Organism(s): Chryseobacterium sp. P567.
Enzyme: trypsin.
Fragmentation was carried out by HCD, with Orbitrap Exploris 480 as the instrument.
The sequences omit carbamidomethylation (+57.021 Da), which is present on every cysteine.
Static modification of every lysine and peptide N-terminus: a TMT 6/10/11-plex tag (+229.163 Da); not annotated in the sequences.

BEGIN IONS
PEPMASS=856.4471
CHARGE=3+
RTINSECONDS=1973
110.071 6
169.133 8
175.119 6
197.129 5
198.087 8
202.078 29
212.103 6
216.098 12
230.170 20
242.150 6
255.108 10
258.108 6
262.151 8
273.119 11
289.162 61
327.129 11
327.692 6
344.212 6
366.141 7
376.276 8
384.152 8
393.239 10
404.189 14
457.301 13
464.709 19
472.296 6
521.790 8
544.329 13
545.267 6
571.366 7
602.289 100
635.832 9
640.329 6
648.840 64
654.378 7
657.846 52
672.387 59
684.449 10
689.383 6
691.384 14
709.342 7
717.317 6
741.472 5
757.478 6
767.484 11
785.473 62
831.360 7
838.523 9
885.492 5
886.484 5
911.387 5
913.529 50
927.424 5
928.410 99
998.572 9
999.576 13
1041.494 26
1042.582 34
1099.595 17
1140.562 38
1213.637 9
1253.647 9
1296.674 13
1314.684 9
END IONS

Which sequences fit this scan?
NISQLQEGNTIVIPNDPTN[+0.9840]GGR
Confidence: firm

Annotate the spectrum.
m/z 175.119: y1
m/z 198.087: internal-SQ-H2O
m/z 212.103: internal-PN
m/z 216.098: internal-SQ
m/z 230.170: tag ion
m/z 242.150: internal-QL
m/z 255.108: internal-GNT-H2O
m/z 258.108: internal-QE
m/z 273.119: internal-GNT
m/z 289.162: y3
m/z 327.129: internal-PND
m/z 344.212: b1
m/z 404.189: y4
m/z 457.301: b2
m/z 464.709: y9++
m/z 544.329: b3
m/z 602.289: y6
m/z 654.378: b4-H2O
m/z 672.387: b4
m/z 717.317: y7
m/z 757.478: a5
m/z 785.473: b5
m/z 831.360: y8
m/z 911.387: y9-NH3
m/z 913.529: b6
m/z 928.410: y9
m/z 1041.494: y10
m/z 1042.582: b7
m/z 1099.595: b8
m/z 1140.562: y11
m/z 1213.637: b9
m/z 1253.647: y12
m/z 1296.674: b10-H2O
m/z 1314.684: b10